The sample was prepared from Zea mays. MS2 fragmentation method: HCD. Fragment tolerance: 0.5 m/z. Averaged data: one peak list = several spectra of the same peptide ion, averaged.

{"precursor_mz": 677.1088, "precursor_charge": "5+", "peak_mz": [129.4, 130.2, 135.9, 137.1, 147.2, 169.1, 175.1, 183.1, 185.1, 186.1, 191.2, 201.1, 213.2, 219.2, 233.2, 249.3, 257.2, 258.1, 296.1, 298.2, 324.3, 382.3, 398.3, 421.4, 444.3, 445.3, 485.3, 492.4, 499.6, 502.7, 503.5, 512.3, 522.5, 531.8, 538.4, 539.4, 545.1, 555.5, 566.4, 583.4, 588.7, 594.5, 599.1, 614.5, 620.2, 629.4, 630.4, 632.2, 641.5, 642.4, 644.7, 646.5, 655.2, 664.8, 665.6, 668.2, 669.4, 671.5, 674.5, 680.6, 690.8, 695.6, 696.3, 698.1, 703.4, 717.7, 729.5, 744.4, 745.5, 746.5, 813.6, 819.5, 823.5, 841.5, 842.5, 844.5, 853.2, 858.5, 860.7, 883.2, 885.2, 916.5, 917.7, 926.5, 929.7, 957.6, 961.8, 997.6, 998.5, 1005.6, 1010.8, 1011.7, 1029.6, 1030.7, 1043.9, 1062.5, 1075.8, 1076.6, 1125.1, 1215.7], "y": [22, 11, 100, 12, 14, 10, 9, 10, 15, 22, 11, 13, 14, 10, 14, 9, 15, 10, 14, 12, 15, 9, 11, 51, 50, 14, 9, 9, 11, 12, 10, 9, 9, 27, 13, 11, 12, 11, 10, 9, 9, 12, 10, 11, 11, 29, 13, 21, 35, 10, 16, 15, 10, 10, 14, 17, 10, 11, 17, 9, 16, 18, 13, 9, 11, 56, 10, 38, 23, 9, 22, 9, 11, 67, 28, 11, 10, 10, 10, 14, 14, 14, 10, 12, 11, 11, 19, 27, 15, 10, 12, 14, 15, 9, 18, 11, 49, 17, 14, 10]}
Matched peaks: Imm-Y (135.9); y1 (147.2); a2 (191.2); b2-H2O (201.1); b2 (219.2); b3 (382.3); y8²⁺ or b4-H2O (421.4); y4 (444.3); y4 isotope (445.3); b9²⁺ (531.8); y6 (629.4); y6 isotope (630.4); b16³⁺ (641.5); b12²⁺ (703.4); b18³⁺ (717.7); y7 (744.4); y7 isotope (745.5); b7 or b14-H2O²⁺ (819.5); y8-H2O (823.5); y8 (841.5); y8 isotope (842.5); b16²⁺ (961.8); b9 (1062.5); b18²⁺ (1075.8); b19²⁺ (1125.1)
Proposed peptides:
#1 M[Oxidation]AYGHNEQDMVLLHHEVEVEYPDGQPAEK - 90%
#2 MAYGHNEQDM[Oxidation]VLLHHEVEVEYPDGQPAEK - 5%
Modified residues: oxidation on M1
Calculated monoisotopic mass: 3380.5078 Da
Share of listed intensity explained: 43%
Residues whose order the peaks leave open: M1-A2, G4-D9, M10-L12, L13-E16, V17-E18, E20-Y21, G24-Q25, P26-E28